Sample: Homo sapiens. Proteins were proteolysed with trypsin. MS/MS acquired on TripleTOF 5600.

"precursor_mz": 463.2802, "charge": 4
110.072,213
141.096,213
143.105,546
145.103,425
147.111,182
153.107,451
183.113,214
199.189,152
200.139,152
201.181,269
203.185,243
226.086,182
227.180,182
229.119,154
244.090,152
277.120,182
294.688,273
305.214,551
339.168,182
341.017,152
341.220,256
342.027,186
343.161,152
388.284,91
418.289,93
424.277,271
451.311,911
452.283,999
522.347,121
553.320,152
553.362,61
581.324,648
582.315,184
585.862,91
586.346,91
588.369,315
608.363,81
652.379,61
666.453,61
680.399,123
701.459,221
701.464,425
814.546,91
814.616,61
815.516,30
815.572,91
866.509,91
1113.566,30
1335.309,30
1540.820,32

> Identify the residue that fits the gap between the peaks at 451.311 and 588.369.
With a residue mass of 137.059, histidine (H) matches the gap of 137.058.

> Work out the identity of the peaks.
451.311 y(1) | 588.369 y(2) | 294.688 y(2)(2+) | 701.464 y(3) | 814.546 y(4) | 585.862 y(7)(2+) | 452.283 b(1) | 581.324 b(2) | 680.399 b(3) | 553.320 a(2) | 341.220 NLI internal | 343.161 VEN internal | 110.072 Imm-H | 305.214 cleaved tag

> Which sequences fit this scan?
[+304.2054]-FEVENLILHK[+304.2054]
Probability: 0.99
Lower-ranked matches: none in contention